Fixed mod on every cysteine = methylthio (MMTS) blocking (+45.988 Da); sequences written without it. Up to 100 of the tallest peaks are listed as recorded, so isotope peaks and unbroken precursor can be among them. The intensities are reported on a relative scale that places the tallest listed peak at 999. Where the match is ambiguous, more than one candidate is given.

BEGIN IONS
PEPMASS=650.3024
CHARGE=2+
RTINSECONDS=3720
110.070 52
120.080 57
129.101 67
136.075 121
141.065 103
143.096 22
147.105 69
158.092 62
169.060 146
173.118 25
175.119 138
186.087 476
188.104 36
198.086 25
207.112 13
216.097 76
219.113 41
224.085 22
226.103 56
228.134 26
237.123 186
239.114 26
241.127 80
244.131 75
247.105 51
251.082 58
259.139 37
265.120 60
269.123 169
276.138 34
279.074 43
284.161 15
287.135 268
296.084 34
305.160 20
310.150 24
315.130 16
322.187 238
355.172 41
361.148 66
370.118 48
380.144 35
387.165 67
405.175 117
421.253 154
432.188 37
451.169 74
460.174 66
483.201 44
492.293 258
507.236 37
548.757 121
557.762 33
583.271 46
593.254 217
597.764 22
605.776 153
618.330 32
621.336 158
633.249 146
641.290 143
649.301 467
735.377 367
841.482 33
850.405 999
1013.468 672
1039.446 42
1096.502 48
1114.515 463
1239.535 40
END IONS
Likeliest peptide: ANTYDNEAVFR
Match confidence: 99%
Alternative assignments: none in contention
Theoretical neutral mass: 1298.5891 Da | Error: +0.9 ppm | Intensity explained: 70% | Backbone bonds with an ion: 9 of 10 | From protein: GLOBIN domain-containing protein (HPBE_LOCUS8958, A0A183FNA3) | Protein's organism: Heligmosomoides polygyrus | Neutral mass: 1298.590 Da | Cleavage: one end was not made by the enzyme | Order not fixed by the main ion series: A1-N2
Marked peaks: immonium F 120.080; immonium Y 136.075; a2 158.092; b2-NH3 169.060; y1 175.119; b2 186.087; int. NT-CO 188.104; int. NT-H2O 198.086; int. NT 216.097; int. TY-CO 237.123; int. TY-H2O 247.105; a3 259.139; int. TY 265.120; b3-H2O 269.123; b3 287.135; y2-NH3 305.160; int. NEA 315.130; y2 322.187; int. TYD 380.144; y3 421.253; b4-H2O 432.188; y4 492.293; y8++ 507.236; y9-H2O++ 548.757; y9++ 557.762; y10-H2O++ 605.776; y5 621.336; parent-H2O++ 641.290; y6 735.377; y7 850.405; y8 1013.468; y9-H2O 1096.502; y9 1114.515

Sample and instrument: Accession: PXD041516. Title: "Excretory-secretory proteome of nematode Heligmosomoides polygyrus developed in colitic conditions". The biological source of the sample is Heligmosomoides polygyrus bakeri. Experimental condition: material: excretory-secretory products; time: L4 stage (6 days post infection). Proteins were cut into peptides with trypsin. Spectra were acquired on LTQ Orbitrap Elite.